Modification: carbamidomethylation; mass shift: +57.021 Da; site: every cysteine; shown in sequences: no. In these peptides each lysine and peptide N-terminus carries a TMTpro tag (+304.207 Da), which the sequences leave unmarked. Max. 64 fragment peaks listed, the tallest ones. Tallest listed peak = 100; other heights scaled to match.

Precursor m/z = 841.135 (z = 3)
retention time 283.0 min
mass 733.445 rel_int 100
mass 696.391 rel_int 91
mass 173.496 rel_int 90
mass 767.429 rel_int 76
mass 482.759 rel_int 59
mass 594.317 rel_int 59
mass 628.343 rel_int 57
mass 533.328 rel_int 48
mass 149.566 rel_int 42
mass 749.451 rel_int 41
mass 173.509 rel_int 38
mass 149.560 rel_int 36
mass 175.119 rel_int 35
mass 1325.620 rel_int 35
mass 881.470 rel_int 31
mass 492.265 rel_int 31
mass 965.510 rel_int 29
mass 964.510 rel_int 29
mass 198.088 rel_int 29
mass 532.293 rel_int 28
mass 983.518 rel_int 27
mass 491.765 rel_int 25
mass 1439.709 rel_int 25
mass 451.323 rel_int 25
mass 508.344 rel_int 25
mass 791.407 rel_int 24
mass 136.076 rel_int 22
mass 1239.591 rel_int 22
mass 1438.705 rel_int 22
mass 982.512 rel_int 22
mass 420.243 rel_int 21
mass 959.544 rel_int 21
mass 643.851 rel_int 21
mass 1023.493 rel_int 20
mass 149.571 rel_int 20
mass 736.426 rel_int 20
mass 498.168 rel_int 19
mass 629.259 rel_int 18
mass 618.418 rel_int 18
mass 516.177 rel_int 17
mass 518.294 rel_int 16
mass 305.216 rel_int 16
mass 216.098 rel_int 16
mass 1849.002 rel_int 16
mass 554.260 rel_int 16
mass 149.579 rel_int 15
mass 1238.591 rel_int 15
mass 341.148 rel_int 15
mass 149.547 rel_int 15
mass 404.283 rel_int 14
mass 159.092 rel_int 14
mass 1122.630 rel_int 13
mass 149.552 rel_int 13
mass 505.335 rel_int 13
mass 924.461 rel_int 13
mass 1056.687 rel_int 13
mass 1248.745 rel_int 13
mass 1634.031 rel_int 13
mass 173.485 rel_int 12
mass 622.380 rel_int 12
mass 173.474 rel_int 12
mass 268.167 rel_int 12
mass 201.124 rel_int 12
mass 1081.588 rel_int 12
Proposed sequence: VTIDPENNVISIWNNGK (99%)
Modified residues: only the fixed ones | Elemental formula: C100[13C]14H183N25[15N]4O34 | Intensity explained: 16% | Bond coverage: 9 of 16 | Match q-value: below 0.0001 | From protein: DNA topoisomerase 2-alpha (Top2a, Q01320) | Position in protein: 106-122 | Precursor neutral mass: 2520.383 Da | Order taken from the database: P5-E6, N7-I10, S11-W13
Peaks accounted for: y1 451.323 | y2 508.344 | y4 736.426 | y7 1122.630 | b1 404.283 | b2 505.335 | b3 618.418 | b4 733.445 | b6 959.544 | Imm-W 159.092 | cleaved tag 305.216
Likely co-fragmented peptide: DLYANTVLSGGTTMYPGIADR (3+), giving y1 175.119 | b2 533.328 | y6 628.343 | b3 696.391 | b4 767.429 | y7 791.407 | b5 881.470 | y9 1023.493 | b7 1081.588 | y12 1238.591 | y13 1325.620 | y14 1438.705

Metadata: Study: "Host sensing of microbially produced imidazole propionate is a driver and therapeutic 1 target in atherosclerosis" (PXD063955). Sample origin: Mus musculus. Digestion was done with trypsin. Peptides were fragmented with HCD and the spectra were recorded on Orbitrap Fusion.